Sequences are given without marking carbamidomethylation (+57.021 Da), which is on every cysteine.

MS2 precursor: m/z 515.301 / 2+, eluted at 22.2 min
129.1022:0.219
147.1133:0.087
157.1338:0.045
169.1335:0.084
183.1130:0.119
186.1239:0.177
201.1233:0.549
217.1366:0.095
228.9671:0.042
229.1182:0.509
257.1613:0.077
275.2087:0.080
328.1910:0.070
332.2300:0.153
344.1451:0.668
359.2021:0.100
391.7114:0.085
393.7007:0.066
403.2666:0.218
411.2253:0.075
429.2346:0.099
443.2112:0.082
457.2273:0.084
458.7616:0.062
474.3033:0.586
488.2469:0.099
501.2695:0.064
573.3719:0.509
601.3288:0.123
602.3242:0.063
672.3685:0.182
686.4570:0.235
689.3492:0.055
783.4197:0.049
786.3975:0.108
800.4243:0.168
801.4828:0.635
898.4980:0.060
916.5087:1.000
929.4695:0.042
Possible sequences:
  IDDIVAAGKK	0.50
  IDDLVAAGKK	0.50
The sequence fits with Ile and with Leu.
Peak identities (first sequence): 129.1022 y1-H2O | 147.1133 y1 | 186.1239 int. GK | 201.1233 a2 | 229.1182 b2 | 257.1613 int. AGK | 275.2087 y2 | 332.2300 y3 | 344.1451 b3 | 403.2666 y4 | 429.2346 a4 | 443.2112 int. DDIV | 457.2273 b4 | 458.7616 y9^2+ | 474.3033 y5 | 573.3719 y6 | 686.4570 y7 | 801.4828 y8 | 898.4980 y9-H2O | 916.5087 y9

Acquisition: Conditions of this sample: organism: Metallosphaera javensis; material: whole cells; treatment: none (host monoculture). Protein digestion was performed with trypsin. The instrument was Orbitrap Exploris 480, and the fragmentation method was HCD.